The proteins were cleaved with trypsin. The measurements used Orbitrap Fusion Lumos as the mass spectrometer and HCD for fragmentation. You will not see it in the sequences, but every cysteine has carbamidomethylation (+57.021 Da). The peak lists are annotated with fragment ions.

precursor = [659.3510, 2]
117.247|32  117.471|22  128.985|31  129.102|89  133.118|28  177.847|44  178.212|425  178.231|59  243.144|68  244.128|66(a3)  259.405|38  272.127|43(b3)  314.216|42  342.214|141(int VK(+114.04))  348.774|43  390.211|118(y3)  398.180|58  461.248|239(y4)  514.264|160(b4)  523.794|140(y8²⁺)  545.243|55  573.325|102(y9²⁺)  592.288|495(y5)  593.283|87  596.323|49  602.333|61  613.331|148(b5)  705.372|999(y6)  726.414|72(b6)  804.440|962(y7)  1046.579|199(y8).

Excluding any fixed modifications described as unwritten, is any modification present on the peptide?
Yes; a diglycine remnant of ubiquitin on K4.

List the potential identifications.
- GDVK(+114.04)VIMATNR (almost certain, 99%)

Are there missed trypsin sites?
The peptide contains none.

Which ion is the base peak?
m/z 705.372 = y6; the last 6 residues (IMATNR), charge 1+.